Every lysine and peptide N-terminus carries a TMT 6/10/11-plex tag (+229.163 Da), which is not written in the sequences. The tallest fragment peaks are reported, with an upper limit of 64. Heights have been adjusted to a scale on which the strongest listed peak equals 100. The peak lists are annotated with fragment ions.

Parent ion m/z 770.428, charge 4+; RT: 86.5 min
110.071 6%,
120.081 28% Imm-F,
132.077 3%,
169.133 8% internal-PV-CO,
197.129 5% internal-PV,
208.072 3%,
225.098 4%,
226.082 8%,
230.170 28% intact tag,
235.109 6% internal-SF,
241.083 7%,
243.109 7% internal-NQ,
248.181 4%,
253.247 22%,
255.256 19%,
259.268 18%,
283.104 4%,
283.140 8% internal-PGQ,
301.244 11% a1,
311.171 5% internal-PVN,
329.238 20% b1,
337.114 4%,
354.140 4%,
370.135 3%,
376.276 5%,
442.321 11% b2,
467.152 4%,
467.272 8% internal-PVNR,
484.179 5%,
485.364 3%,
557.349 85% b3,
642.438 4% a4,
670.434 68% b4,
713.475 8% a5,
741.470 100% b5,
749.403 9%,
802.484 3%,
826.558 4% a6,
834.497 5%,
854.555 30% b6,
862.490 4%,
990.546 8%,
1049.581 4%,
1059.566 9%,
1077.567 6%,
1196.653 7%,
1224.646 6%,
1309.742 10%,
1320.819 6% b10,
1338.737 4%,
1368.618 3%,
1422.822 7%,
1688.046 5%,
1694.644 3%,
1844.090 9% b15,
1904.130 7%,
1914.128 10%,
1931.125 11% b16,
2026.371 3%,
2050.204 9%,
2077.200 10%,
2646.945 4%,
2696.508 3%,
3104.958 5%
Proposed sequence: VLDLAIPVNRPGQIQSFLLSGNQNQQ [weak]; or VLDLAIPVNRPGQLQSFLLSGNQNQQ [weak]
I/L variants: identical fragment masses.

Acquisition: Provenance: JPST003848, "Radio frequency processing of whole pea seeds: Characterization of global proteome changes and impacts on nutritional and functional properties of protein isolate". Biological source: Lathyrus oleraceus subsp. oleraceus. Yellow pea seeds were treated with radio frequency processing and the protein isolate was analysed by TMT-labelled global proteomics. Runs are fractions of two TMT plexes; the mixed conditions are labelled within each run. Recorded for this sample: material: seed protein isolate. Digestion of the proteins employed trypsin. The experiment used Q Exactive as its mass spectrometer.